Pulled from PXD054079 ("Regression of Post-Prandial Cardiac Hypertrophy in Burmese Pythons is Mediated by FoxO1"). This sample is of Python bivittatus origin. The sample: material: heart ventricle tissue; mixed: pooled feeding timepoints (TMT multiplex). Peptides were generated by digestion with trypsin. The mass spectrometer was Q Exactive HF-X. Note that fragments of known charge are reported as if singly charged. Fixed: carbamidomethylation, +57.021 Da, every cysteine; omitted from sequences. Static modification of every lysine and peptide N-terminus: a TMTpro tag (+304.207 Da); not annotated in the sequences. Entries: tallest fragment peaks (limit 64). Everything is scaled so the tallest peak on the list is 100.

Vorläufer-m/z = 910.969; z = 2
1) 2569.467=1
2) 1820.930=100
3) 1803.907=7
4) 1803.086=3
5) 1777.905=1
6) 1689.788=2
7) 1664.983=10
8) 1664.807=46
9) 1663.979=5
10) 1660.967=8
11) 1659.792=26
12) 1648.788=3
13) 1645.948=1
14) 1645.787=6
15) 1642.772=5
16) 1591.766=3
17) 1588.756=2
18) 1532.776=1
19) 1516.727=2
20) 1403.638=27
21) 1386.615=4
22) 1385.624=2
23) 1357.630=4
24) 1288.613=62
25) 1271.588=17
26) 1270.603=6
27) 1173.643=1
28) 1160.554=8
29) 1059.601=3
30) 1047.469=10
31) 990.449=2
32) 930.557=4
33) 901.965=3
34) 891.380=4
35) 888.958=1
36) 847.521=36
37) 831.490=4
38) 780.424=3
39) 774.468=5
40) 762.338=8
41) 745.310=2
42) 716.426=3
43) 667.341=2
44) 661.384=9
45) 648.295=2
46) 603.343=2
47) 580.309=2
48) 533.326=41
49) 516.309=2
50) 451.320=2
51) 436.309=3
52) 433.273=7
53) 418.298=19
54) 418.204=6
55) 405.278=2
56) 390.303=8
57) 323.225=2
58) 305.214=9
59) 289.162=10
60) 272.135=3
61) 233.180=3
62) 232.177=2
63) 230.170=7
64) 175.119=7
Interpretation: LN[+0.9840]QIGVENTEENR (confidence 99%)
Modifications: deamidation on N2
Formula: C69[13C]7H126N20[15N]2O29
Monoisotopic mass: 1819.9237 Da
Intensity explained: 64%
Bonds covered: 11 of 12
Species: Python bivittatus
Order not fixed by the main ion series: T9-E10
Fragment ions: y1 at 175.119; y2 at 289.162; y3 at 418.204; y5 at 648.295; y6 at 762.338; y7 at 891.380; y8 at 990.449; y9 at 1047.469; y10 at 1160.554; y11 at 1288.613; y12 at 1403.638; b1 at 418.298; b2 at 533.326; b3 at 661.384; b4 at 774.468; b5 at 831.490; b6 at 930.557; b7 at 1059.601; b8 at 1173.643; b11 at 1532.776; y2-NH3 at 272.135; y6-NH3 at 745.310; y11-H2O at 1270.603; y11-NH3 at 1271.588; y12-H2O at 1385.624; y12-NH3 at 1386.615; a1 at 390.303; prec-H2O^2 at 901.965; prec at 1820.930; cleaved tag at 305.214